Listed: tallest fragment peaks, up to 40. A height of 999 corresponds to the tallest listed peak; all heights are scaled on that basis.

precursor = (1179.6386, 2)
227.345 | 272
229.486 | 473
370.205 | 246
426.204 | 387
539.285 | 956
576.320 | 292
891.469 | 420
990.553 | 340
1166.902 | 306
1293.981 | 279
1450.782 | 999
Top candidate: [Gln->pyro-Glu]-QTVNLQLQPYSLVTTLNSDLK
Assignment confidence: high, 90%
PTMs: cyclisation to pyroglutamate on the N-terminus | Chemical formula: C105H172N26O35 | Calculated mass: 2357.2478 Da | Matched intensity: 62% | Bonds covered: 5 of 20 | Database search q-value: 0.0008 | Neutral mass: 2357.263 Da | Stretches of unproven order: Q1-N4, Q6-Q8, P9-L12, T14-K21
What each peak is: y8 = 891.47 | y9 = 990.55 | y13 = 1450.78 | b4 = 426.20 | b5 = 539.29

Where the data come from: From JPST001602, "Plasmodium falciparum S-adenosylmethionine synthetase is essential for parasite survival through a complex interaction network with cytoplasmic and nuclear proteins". The sample: organism: Plasmodium falciparum; strain: NF54; extract: streptavidin pull-down of biotinylated proteins; method: nanoLC-MS/MS Orbitrap Exploris 480 DDA positive mode. For digestion, trypsin was used. The data were collected using HCD fragmentation.